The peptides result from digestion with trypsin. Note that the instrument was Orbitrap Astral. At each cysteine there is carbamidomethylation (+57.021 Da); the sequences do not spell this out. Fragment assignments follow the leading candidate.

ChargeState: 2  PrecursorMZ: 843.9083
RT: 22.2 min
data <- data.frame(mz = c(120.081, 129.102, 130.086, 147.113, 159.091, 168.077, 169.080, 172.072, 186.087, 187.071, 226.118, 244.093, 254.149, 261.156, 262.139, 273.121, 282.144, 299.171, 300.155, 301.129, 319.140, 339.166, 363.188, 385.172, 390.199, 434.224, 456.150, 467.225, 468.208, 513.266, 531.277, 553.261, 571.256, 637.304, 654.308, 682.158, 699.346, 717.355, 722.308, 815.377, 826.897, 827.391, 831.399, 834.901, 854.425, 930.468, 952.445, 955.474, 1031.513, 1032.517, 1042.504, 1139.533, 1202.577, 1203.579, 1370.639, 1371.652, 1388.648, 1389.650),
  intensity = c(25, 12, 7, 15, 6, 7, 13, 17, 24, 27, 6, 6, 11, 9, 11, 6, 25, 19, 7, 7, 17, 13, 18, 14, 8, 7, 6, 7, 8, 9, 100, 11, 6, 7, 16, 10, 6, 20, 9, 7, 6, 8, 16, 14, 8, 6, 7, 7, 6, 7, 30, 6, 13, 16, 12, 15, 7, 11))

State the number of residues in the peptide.
Peptide length = 16 residues.

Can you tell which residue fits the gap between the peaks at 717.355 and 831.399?
The peaks are 114.044 apart, matching asparagine (N) with residue mass 114.043.

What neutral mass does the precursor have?
By the relation M = (m/z − 1.00728) × 2, M is 1685.802 Da.

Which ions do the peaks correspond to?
{"147.113": "y1", "262.139": "y2", "363.188": "y3", "434.224": "y4", "531.277": "y5", "717.355": "y6", "831.399": "y7", "930.468": "y8", "1031.513": "y9", "1202.577": "y11", "1388.648": "y13", "186.087": "b2", "299.171": "b3", "129.102": "y1-H2O", "130.086": "y1-NH3", "513.266": "y5-H2O", "699.346": "y6-H2O", "1370.639": "y13-H2O", "168.077": "b2-H2O", "282.144": "b3-NH3", "339.166": "b4-NH3", "467.225": "b5-H2O", "468.208": "b5-NH3", "952.445": "b10-H2O", "834.901": "prec-H2O++", "172.072": "int(GN)", "187.071": "int(GE)", "244.093": "int(GEG)", "273.121": "int(GNT)", "300.155": "int(LGE)", "301.129": "int(NW)", "385.172": "int(PATD)", "159.091": "immonium W", "1032.517": "y9 isotope", "1203.579": "y11 isotope", "1371.652": "y13-H2O isotope", "1389.650": "y13 isotope"}

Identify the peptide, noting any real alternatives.
QGLGEGNTVNWPATDK (confident)

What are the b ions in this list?
b2 and b3.

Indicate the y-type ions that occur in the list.
y1, y2, y3, y4, y5, y6, y7, y8, y9, y11 and y13.